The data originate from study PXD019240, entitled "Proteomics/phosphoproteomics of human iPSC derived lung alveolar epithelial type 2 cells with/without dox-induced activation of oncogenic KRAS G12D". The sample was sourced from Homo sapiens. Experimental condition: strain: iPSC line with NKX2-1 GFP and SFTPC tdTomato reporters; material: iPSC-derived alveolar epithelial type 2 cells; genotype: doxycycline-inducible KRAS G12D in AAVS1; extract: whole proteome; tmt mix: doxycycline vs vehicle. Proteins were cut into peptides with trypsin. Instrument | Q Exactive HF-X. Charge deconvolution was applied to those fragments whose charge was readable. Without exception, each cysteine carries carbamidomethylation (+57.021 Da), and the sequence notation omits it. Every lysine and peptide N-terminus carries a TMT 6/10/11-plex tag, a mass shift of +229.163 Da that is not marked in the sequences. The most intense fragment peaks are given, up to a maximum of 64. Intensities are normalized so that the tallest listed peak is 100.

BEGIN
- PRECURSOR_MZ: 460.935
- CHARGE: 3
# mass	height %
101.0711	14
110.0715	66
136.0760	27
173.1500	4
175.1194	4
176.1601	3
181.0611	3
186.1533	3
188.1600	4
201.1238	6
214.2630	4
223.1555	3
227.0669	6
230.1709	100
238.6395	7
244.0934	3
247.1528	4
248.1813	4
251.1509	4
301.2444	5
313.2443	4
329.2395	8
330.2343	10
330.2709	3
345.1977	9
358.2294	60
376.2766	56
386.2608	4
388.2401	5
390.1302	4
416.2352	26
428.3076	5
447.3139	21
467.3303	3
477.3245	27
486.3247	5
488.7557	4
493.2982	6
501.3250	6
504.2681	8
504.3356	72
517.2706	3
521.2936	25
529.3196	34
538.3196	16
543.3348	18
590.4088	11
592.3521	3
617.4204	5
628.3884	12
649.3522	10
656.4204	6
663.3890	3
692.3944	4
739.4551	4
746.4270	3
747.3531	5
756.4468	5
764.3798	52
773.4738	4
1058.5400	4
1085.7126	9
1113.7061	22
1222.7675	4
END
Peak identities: 101.07 (imm(Q)), 136.08 (imm(Y)), 230.17 (tag ion), 244.09 (int(QD)), 330.23 (a1), 358.23 (b1), 376.28 (y1), 447.31 (y2), 486.32 (y3-H2O), 493.30 (a2), 504.27 (b2-NH3), 504.34 (y3), 521.29 (b2), 617.42 (y4), 649.35 (b3), 747.35 (b4-NH3), 764.38 (b4)
Candidate peptides:
- QYQDLGAK | 0.99
Modified residues: only the fixed ones | Elemental formula: C56[13C]8H103N13[15N]2O18 | Theoretical neutral mass: 1379.7815 Da | Share of listed intensity explained: 54% | Bonds covered: 7 of 7 | Protein match: Mitochondrial inner membrane m-AAA protease component AFG3L2 (AFG3L2, Q9Y4W6) | Residues: 332-339 | Stretches of unproven order: none